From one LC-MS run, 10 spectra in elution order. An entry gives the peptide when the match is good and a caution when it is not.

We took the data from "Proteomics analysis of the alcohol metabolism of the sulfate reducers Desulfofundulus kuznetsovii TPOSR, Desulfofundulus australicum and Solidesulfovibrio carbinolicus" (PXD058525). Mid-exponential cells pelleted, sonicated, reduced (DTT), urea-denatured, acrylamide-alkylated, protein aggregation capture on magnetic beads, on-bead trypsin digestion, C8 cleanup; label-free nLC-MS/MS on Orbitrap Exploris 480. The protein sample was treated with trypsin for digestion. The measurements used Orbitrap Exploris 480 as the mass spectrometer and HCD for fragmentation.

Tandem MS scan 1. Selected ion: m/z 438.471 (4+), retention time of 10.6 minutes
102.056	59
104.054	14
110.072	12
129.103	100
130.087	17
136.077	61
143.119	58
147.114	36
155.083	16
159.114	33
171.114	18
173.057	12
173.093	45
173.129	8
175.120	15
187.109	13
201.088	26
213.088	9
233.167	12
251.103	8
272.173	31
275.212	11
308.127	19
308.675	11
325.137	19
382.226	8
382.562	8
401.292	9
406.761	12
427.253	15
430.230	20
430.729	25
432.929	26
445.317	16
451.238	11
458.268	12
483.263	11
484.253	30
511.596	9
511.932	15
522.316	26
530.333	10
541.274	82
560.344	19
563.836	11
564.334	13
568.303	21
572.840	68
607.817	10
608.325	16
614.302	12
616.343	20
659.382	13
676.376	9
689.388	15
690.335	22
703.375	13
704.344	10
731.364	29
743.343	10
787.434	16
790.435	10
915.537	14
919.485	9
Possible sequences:
* AEETAKAMETEDGLKK	0.99
Formula: C72H123N19O29S
Monoisotopic mass: 1749.8455 Da
Bonds covered: 8 of 15
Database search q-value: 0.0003
Residues whose order the peaks leave open: A1-E2, E3-M8, G13-L14
What each peak is:
102.056	Imm-E
104.054	Imm-M
129.103	y1-H2O
130.087	y1-NH3
147.114	y1
173.093	a2
201.088	b2
275.212	y2
445.317	y4
451.238	y8-H2O 2+
560.344	y5
689.388	y6
790.435	y7
919.485	y8
Further peaks fit a co-eluting peptide: GLTKKQEELLR, 3+, precursor 438.93. Ions: b2 171.114, y1 175.120, y3 401.292, y4 530.333, y5 659.382, y6 787.434, y7 915.537

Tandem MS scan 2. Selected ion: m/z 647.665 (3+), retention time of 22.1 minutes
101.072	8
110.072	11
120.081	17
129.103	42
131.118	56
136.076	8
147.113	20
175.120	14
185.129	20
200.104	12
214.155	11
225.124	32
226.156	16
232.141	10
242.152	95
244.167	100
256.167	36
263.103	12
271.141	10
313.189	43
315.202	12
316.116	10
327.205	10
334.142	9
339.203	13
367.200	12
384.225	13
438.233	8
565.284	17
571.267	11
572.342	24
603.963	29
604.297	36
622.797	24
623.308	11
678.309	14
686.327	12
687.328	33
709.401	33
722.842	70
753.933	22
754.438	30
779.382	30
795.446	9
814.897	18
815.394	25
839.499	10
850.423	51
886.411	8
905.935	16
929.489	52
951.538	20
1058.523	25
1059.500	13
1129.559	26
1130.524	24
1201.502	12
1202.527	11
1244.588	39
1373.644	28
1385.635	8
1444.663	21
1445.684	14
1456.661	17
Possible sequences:
* IQAALAEDAEGYHGSLAPK	0.99
Formula: C85H133N23O29
Monoisotopic mass: 1939.9640 Da
Bonds covered: 14 of 18
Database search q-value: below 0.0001
Residues whose order the peaks leave open: I1-Q2, G11-Y12, G14-L16
What each peak is:
101.072	Imm-Q
110.072	Imm-H
129.103	y1-H2O
136.076	Imm-Y
147.113	y1
185.129	int. AL
200.104	int. QA
214.155	a2
225.124	b2-NH3
226.156	y2-H2O
242.152	b2
244.167	y2
256.167	int. AAL
271.141	int. QAA
313.189	b3
315.202	y3
316.116	int. AED
327.205	int. AALA
367.200	b4-NH3
384.225	b4
565.284	y11 2+
572.342	y6
622.797	y12 2+
678.309	y13-H2O 2+
687.328	y13 2+
709.401	y7
722.842	y14 2+
779.382	y15 2+
814.897	y16 2+
815.394	y16 2+ iso1
850.423	y17 2+
905.935	y18-NH3 2+
929.489	y9
1058.523	y10
1129.559	y11
1244.588	y12
1373.644	y13
1444.663	y14

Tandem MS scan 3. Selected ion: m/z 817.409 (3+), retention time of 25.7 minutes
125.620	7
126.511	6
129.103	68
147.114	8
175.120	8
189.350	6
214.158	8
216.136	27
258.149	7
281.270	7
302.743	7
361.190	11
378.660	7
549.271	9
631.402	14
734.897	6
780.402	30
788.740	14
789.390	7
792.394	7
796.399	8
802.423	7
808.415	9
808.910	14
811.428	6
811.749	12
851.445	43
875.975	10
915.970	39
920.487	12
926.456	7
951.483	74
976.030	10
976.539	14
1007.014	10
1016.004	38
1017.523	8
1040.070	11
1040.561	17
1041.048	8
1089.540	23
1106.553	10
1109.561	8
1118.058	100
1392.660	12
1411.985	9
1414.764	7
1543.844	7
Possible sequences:
* SKGFEAEAAPQGALRDVQEAYGR	0.90
Formula: C105H164N32O36
Monoisotopic mass: 2449.1986 Da
Bonds covered: 8 of 22
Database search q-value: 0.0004
Residues whose order the peaks leave open: S1-K2, P10-G22
What each peak is:
175.120	y1
216.136	b2
549.271	b5
780.402	y14 2+
851.445	y16 2+
915.970	y17 2+
951.483	y18 2+
1016.004	y19 2+
1089.540	y20 2+
1118.058	y21 2+

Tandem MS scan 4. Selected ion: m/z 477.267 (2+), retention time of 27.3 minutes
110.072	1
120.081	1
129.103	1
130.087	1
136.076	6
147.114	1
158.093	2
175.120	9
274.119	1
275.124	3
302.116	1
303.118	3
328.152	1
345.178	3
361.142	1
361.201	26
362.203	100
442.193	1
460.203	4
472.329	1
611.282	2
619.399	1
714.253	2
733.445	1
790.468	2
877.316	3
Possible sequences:
* YGNFLLAR	0.90
Formula: C45H68N12O11
Monoisotopic mass: 952.5131 Da
Bonds covered: 5 of 7
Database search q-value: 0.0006
Residues whose order the peaks leave open: L5-A7
What each peak is:
120.081	Imm-F
136.076	Imm-Y
158.093	y1-NH3
175.120	y1
472.329	y4
619.399	y5
733.445	y6
790.468	y7

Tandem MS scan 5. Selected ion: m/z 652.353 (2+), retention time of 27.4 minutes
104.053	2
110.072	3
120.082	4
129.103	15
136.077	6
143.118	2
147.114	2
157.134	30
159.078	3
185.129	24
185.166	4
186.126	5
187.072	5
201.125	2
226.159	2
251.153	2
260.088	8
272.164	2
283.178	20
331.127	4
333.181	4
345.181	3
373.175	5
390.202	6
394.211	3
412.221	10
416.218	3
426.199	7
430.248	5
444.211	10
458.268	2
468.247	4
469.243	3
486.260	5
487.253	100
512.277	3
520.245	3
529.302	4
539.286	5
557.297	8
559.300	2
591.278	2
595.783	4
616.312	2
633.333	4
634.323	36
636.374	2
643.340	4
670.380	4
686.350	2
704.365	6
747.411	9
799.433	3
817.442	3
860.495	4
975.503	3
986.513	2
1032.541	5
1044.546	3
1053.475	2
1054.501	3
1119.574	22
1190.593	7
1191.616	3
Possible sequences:
* LASGDILFPGKEG	0.99
Formula: C59H94N14O19
Monoisotopic mass: 1302.6820 Da
Bonds covered: 9 of 12
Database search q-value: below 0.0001
Residues whose order the peaks leave open: G4-D5, K11-G13
What each peak is:
120.082	Imm-F
157.134	a2
159.078	int. AS
185.129	b2
186.126	int. GK
187.072	y2-H2O
260.088	int. SGD
272.164	b3
283.178	int. PGK
331.127	int. ASGD
333.181	y3
373.175	y4-NH3
390.202	y4
412.221	int. PGKE
416.218	a5
426.199	b5-H2O
430.248	int. FPGK
444.211	b5
469.243	y5-H2O
487.253	y5
529.302	a6
539.286	b6-H2O
557.297	b6
616.312	y6-H2O
634.323	y6
643.340	precursor-H2O 2+
670.380	b7
747.411	y7
799.433	b8-H2O
817.442	b8
860.495	y8
1032.541	y10
1119.574	y11
1190.593	y12

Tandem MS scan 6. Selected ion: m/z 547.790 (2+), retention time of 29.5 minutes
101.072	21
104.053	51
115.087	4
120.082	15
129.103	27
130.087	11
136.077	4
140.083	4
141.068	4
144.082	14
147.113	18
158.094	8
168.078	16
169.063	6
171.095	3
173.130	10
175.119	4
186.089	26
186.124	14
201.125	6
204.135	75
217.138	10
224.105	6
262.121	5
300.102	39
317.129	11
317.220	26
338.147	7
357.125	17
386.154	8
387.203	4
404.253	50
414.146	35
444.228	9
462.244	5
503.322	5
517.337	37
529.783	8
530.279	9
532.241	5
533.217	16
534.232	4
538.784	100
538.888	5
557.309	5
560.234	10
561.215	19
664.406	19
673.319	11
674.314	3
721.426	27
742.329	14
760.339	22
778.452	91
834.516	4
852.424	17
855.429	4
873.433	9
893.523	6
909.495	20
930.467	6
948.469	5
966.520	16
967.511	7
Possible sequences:
* QGMGGFLSIGK	0.99
Formula: C48H79N13O14S
Monoisotopic mass: 1093.5590 Da
Bonds covered: 10 of 10
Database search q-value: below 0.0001
Residues whose order the peaks leave open: none
What each peak is:
101.072	a1
104.053	Imm-M
120.082	Imm-F
129.103	y1-H2O
130.087	y1-NH3
147.113	y1
158.094	a2
168.078	b2-H2O
169.063	b2-NH3
173.130	int. LS-CO
186.089	b2
186.124	y2-H2O
201.125	int. LS
204.135	y2
262.121	int. GGF
300.102	b3-NH3
317.129	b3
317.220	y3
357.125	b4-NH3
404.253	y4
414.146	b5-NH3
517.337	y5
538.784	precursor-H2O 2+
560.234	b6-H2O
561.215	b6-NH3
664.406	y6
673.319	b7-H2O
721.426	y7
778.452	y8
873.433	b9-H2O
909.495	y9
948.469	b10
966.520	y10

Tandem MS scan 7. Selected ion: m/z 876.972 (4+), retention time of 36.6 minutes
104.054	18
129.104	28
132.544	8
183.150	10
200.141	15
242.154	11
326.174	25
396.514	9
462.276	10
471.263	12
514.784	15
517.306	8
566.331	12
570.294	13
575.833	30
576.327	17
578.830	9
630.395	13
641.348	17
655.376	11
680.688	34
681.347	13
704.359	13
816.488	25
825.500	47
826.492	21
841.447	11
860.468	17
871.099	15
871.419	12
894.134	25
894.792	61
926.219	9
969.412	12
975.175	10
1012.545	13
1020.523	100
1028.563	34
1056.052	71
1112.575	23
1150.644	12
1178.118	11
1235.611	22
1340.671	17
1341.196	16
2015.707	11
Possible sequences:
* NLDKLAGLPIDMIAPSHGQVYDKPDWIVAATR	0.90
Formula: C158H250N42O46S
Monoisotopic mass: 3503.8235 Da
Bonds covered: 13 of 31
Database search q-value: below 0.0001
Residues whose order the peaks leave open: N1-K4, L5-A6, G7-L8, P9-I10, P15-D22, P24-D25, V28-R32
What each peak is:
104.054	Imm-M
200.141	a2
326.174	int. PID
471.263	b4
514.784	y9 2+
517.306	y5
566.331	b5-H2O
575.833	b11 2+
578.830	y10 2+
630.395	y6
641.348	b12 2+
655.376	b6
680.688	y18 3+
704.359	y19 3+
816.488	y7
894.134	y24 3+
1020.523	y18 2+
1028.563	y9
1056.052	y19 2+
1112.575	y20 2+
1150.644	b11
1178.118	y21 2+
1235.611	y22 2+
1340.671	y24 2+

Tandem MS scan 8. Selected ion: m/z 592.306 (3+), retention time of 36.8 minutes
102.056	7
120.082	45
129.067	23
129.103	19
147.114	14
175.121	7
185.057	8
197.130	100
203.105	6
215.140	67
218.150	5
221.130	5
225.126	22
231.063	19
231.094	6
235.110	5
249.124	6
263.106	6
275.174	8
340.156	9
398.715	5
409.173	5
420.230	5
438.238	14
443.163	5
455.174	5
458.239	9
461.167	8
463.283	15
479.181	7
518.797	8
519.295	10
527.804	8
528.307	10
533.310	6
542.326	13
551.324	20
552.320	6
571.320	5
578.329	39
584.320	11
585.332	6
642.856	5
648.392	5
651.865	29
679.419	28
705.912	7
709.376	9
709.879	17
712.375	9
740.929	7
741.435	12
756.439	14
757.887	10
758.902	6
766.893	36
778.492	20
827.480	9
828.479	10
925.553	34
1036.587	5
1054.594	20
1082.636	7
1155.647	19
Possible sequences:
* EIDDFTEFVKIYGAK	0.99
Formula: C83H123N17O26
Monoisotopic mass: 1773.8825 Da
Bonds covered: 13 of 14
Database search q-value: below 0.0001
Residues whose order the peaks leave open: E1-I2
What each peak is:
102.056	a1
120.082	Imm-F
129.067	int. GA
129.103	y1-H2O
147.114	y1
215.140	a2
218.150	y2
221.130	int. FT-CO
225.126	b2-H2O
231.063	int. DD
235.110	int. DF-CO
249.124	int. FT
263.106	int. DF
275.174	y3
340.156	b3-H2O
420.230	y4-H2O
438.238	y4
455.174	b4-H2O
463.283	y8 2+
479.181	int. DDFT
518.797	y9-H2O 2+
519.295	y9-NH3 2+
527.804	y9 2+
528.307	y9 2+ iso1
551.324	y5
578.329	y10 2+
642.856	y11-H2O 2+
651.865	y11 2+
679.419	y6
709.376	y12 2+
757.887	y13-H2O 2+
766.893	y13 2+
778.492	y7
925.553	y8
1036.587	y9-H2O
1054.594	y9
1155.647	y10
Further peaks fit a co-eluting peptide: LRGEAGQTAADLVAALAGKLPADR, 4+, precursor 591.83. Ions: y1 175.121, y4 458.239, y5 571.320, b6 584.320, b7 712.375, y7 756.439, y8 827.480, y11 1082.636

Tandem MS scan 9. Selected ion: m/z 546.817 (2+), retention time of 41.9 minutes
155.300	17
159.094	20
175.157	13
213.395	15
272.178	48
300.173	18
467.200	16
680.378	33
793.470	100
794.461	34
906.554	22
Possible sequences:
* WILSSIFAR	0.90
Formula: C53H81N13O12
Monoisotopic mass: 1091.6128 Da
Bonds covered: 3 of 8
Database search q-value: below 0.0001
Residues whose order the peaks leave open: S4-R9
What each peak is:
159.094	Imm-W
272.178	a2
300.173	b2
680.378	y6
793.470	y7
906.554	y8

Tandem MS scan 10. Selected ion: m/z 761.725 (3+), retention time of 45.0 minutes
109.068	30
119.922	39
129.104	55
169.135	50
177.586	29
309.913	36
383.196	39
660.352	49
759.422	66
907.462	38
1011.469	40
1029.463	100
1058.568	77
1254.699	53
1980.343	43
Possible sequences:
* AGRDVEQDGTPVADIVADWLR	0.60
* other	0.40
What each peak is:
383.196	int. PVAD
660.352	y5
759.422	y6
1011.469	b10-H2O
1029.463	b10
1058.568	y9
1254.699	y11